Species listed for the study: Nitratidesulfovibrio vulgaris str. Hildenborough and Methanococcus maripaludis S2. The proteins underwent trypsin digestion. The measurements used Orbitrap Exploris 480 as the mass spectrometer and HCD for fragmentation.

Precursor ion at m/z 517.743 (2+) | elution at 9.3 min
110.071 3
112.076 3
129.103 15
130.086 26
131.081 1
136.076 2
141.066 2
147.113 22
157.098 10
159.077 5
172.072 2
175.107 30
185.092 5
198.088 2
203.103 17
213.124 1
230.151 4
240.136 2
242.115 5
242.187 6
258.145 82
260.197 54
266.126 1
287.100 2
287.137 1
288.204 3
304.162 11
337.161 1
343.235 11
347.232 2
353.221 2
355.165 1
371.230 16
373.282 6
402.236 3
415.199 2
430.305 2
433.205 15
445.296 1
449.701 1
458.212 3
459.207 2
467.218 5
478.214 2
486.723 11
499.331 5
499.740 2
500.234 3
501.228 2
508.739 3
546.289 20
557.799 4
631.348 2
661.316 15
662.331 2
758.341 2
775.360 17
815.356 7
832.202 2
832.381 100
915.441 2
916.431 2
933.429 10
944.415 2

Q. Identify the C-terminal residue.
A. R, arginine.

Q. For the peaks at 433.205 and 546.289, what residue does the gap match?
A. They sit 113.084 apart, and that matches leucine or isoleucine (L/I) (residue mass 113.084).

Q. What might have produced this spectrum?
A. TTGNDLEER (firm)

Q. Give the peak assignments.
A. 832.38 y_7 | 175.11 a_2 | 546.29 y_4 | 775.36 y_6 | 203.10 b_2 | 661.32 y_5 | 433.21 y_3 | 304.16 y_2 | 933.43 y_8 | 815.36 y_7-NH3 | 242.12 b_3-H2O | 185.09 b_2-H2O | 159.08 int TG | 467.22 y_8++ | 508.74 prec-H2O++ | 458.21 y_8-H2O++ | 415.20 y_3-H2O | 287.10 int GND | 172.07 int GN | 141.07 int TG-H2O | 131.08 int TG-CO | 287.14 y_2-NH3

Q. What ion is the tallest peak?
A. m/z 832.381 = y_7; the last 7 residues (GNDLEER), charge 1+.

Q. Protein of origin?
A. 3-dehydroquinate synthase (aroB', Q6M1B0, Methanococcus maripaludis), residues 8 to 16.

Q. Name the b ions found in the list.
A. b2.

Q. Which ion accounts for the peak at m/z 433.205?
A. m/z 433.205 is y_3: the last 3 residues (EER), charge 1+.